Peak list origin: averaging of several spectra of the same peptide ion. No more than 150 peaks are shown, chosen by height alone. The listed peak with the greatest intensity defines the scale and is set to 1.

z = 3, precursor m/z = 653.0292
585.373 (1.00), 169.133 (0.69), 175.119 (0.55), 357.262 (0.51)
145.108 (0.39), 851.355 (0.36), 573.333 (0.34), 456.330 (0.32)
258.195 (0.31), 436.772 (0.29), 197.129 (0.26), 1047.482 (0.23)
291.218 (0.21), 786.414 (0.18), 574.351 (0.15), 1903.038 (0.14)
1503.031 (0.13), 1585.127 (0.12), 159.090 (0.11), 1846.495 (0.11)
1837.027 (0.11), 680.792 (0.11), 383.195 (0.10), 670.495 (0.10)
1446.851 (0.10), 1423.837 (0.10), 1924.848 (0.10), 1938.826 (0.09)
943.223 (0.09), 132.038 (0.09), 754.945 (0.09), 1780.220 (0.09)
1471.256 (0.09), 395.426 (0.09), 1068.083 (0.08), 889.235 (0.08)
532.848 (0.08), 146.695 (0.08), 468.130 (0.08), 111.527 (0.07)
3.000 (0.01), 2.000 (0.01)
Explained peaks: b(4) (585.373), y(1) (175.119), b(2) (357.262), cleaved tag (145.108), y(7) (851.355), b(3) (456.330), b(1) (258.195)
Sequences that fit:
* (+144.10)-IVVELIVPVAC(+57.02)EQGMR 0.90
Theoretical neutral mass: 1956.0658 Da; Matched intensity: 42%; Protein: Elongation factor Tu, chloroplastic (TUFA, P17745); Position in protein: 441-456

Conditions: The sample was taken from Arabidopsis thaliana. Which fragmentation method? HCD.